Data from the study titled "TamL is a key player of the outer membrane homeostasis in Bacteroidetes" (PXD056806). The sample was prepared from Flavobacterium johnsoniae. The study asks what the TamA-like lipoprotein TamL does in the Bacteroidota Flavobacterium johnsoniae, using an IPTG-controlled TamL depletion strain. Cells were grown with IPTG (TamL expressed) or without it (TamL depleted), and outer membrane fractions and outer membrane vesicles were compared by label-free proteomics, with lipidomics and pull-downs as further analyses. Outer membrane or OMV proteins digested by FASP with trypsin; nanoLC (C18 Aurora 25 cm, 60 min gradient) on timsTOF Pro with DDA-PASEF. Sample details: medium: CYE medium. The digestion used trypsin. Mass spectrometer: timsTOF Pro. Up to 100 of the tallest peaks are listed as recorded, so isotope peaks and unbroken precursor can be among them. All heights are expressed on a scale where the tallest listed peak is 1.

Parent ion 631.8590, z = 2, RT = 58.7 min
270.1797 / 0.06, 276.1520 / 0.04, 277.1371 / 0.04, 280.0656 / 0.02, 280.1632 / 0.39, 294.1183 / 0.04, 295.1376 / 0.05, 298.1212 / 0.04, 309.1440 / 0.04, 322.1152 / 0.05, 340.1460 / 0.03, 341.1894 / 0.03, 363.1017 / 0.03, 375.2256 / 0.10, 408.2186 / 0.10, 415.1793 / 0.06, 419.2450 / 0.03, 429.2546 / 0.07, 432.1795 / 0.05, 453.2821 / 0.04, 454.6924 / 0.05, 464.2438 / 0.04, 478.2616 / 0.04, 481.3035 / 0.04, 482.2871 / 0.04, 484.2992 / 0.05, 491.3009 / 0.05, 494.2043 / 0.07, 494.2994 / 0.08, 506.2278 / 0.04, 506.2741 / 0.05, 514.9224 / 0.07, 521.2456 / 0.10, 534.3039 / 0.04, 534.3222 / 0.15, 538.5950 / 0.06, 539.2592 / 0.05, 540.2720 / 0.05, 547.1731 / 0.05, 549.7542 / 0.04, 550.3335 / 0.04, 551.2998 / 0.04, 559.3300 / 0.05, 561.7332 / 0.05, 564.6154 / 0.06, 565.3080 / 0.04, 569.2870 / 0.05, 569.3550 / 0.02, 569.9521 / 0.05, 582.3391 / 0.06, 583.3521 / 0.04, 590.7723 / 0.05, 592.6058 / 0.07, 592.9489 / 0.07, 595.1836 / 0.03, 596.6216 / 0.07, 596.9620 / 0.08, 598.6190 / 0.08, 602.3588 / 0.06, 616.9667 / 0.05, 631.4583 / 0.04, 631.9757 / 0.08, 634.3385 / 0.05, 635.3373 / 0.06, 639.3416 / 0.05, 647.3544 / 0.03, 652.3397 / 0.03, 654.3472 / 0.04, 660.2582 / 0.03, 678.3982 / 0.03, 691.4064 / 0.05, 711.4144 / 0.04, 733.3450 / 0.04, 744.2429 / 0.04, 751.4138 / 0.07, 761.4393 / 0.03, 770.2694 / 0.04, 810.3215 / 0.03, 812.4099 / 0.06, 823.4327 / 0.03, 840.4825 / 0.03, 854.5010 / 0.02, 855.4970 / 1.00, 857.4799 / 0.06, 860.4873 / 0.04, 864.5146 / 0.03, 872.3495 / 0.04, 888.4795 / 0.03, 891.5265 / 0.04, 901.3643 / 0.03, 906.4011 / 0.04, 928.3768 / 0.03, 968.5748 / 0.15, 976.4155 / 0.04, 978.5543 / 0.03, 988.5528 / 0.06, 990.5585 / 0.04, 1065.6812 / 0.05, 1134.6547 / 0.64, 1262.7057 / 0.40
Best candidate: AGS(-18.01)PLPGVNIVEK (good)
Formula: C57H95N15O17
Monoisotopic mass: 1261.7030 Da
Mass error: +0.3 ppm
Intensity explained: 42%
Backbone bonds with an ion: 6 of 12
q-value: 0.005
From protein: Iron complex outermembrane recepter protein (SAMN05444388_105210, A0A1M5P2F0)
Organism: Flavobacterium johnsoniae
Residues the ladder does not order: A1-G2, S3-P4, P6-V8, N9-I10, E12-K13
Marked peaks:
  276.15 y2
  280.16 internal S(-18.01)PL
  295.14 b4
  375.23 y3
  408.22 b5
  419.25 y8-H2O++
  602.36 y5
  855.50 y8
  888.48 b10
  968.57 y9
  1134.65 y11
  1262.71 p